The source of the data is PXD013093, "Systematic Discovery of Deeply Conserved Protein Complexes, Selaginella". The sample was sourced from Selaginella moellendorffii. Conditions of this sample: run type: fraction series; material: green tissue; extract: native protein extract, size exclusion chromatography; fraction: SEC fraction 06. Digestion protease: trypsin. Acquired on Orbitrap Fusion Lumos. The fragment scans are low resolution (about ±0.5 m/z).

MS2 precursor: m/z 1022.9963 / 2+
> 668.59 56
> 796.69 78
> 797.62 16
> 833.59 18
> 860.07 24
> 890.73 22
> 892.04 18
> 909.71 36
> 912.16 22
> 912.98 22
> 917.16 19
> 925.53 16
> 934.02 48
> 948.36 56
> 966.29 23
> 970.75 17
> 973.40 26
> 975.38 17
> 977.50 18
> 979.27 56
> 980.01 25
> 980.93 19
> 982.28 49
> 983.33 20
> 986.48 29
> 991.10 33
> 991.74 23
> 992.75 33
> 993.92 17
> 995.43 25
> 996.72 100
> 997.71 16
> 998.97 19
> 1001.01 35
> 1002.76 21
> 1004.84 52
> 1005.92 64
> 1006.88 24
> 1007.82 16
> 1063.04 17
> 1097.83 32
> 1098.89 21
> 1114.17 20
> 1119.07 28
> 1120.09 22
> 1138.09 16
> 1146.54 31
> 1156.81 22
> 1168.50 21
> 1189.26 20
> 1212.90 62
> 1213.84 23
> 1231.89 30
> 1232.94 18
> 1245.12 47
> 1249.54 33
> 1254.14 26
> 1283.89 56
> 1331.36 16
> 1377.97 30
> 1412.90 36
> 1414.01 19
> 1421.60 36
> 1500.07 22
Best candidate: VLTMTSEADTSLQSTFASR (high)
PTMs: none; Molecular formula: C85H141N23O33S; Intensity explained: 36%; Cleavages seen: 10 of 18; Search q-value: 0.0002; Measured neutral mass: 2043.978 Da; Residues the ladder does not order: V1-L2, T3-T5, S14-R19
Annotation:
> 668.59 56 = y(6)
> 796.69 78 = y(7)
> 797.62 16 = y(7) 13C
> 833.59 18 = b(8)
> 860.07 24 = ?
> 890.73 22 = ?
> 892.04 18 = ?
> 909.71 36 = y(8)
> 912.16 22 = ?
> 912.98 22 = ?
> 917.16 19 = y(17) 2+
> 925.53 16 = ?
> 934.02 48 = ?
> 948.36 56 = ?
> 966.29 23 = ?
> 970.75 17 = ?
> 973.40 26 = ?
> 975.38 17 = ?
> 977.50 18 = ?
> 979.27 56 = ?
> 980.01 25 = ?
> 980.93 19 = ?
> 982.28 49 = ?
> 983.33 20 = ?
> 986.48 29 = ?
> 991.10 33 = ?
> 991.74 23 = ?
> 992.75 33 = ?
> 993.92 17 = ?
> 995.43 25 = ?
> 996.72 100 = y(9)
> 997.71 16 = y(9) 13C
> 998.97 19 = ?
> 1001.01 35 = ?
> 1002.76 21 = ?
> 1004.84 52 = ?
> 1005.92 64 = ?
> 1006.88 24 = ?
> 1007.82 16 = ?
> 1063.04 17 = ?
> 1097.83 32 = y(10)
> 1098.89 21 = y(10) 13C
> 1114.17 20 = ?
> 1119.07 28 = ?
> 1120.09 22 = ?
> 1138.09 16 = ?
> 1146.54 31 = ?
> 1156.81 22 = ?
> 1168.50 21 = ?
> 1189.26 20 = ?
> 1212.90 62 = y(11)
> 1213.84 23 = y(11) 13C
> 1231.89 30 = b(12)-H2O
> 1232.94 18 = b(12)-H2O 13C
> 1245.12 47 = ?
> 1249.54 33 = ?
> 1254.14 26 = ?
> 1283.89 56 = y(12)
> 1331.36 16 = ?
> 1377.97 30 = b(13)
> 1412.90 36 = y(13)
> 1414.01 19 = y(13) 13C
> 1421.60 36 = ?
> 1500.07 22 = y(14)